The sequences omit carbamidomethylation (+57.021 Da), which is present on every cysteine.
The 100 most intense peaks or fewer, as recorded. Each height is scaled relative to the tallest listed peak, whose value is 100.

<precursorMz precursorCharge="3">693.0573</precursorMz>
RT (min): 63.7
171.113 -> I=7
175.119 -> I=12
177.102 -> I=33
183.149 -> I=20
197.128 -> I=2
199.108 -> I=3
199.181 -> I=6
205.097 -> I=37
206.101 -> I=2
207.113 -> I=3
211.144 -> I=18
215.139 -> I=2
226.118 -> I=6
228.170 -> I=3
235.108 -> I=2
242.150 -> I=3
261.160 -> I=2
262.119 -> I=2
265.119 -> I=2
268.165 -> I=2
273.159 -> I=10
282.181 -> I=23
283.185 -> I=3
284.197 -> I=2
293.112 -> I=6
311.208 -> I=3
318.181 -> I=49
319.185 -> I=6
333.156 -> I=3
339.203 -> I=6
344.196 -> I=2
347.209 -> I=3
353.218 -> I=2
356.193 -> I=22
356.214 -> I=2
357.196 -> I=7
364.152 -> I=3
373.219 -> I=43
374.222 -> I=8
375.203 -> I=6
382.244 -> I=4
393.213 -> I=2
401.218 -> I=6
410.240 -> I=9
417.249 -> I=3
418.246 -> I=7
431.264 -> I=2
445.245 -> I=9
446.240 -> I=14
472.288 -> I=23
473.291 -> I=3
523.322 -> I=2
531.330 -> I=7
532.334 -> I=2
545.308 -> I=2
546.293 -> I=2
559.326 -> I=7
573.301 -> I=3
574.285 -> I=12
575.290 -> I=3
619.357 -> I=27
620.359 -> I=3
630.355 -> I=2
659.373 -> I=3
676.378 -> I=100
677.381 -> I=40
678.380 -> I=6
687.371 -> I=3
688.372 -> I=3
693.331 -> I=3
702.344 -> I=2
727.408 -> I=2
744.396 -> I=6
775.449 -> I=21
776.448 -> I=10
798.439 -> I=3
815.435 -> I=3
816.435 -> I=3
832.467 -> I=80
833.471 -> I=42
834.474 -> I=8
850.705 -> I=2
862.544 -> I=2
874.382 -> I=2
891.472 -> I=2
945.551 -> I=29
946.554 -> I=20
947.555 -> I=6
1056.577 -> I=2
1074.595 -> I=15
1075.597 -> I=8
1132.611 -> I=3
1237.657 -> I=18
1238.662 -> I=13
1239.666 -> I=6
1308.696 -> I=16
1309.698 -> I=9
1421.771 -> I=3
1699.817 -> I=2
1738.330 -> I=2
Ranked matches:
* GFIIGAPIAYELGAGFVP(ox)IR (prob. 0.70)
Ion assignments:
mz,ion
175.119,y1
775.449,y7
832.467,y8
945.551,y9
1074.595,y10
1237.657,y11
1308.696,y12
1421.771,y13
205.097,b2
318.181,b3
431.264,b4
559.326,b6
1132.611,b11
242.150,y4-NH3++
630.355,y5-NH3
344.196,y6-NH3++
815.435,y8-NH3
1056.577,y10-H2O
177.102,a2
531.330,a6
171.113,IG internal
183.149,PI-CO internal
207.113,AY-CO internal
211.144,PI internal
226.118,GAP internal
235.108,AY internal
261.160,FI internal
265.119,YE-CO internal
282.181,API internal
284.197,IIG internal
293.112,YE internal
333.156,GAGF internal
339.203,IGAP internal
353.218,APIA internal
364.152,AYE internal
375.203,AGFV internal
445.245,PIAY internal
574.285,PIAYE internal
687.371,PIAYEL internal
206.101,b2 isotope
283.185,API internal isotope
319.185,b3 isotope
532.334,a6 isotope
575.290,PIAYE internal isotope
776.448,y7 isotope
816.435,y8-NH3 isotope
833.471,y8 isotope
834.474,y8 2nd isotope
946.554,y9 isotope
947.555,y9 2nd isotope
1075.597,y10 isotope
1238.662,y11 isotope
1239.666,y11 2nd isotope
1309.698,y12 isotope

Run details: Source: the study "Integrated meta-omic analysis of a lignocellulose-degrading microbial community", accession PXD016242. Sample details: organism: SEM1b microbial consortium (Ruminiclostridium thermocellum, Coprothermobacter proteolyticus, Methanothermobacter thermautotrophicus and others); material: cells from culture; medium: spruce cellulose medium; time: 13 h. Digestion of the proteins employed trypsin. Which instrument and fragmentation? Q Exactive and HCD.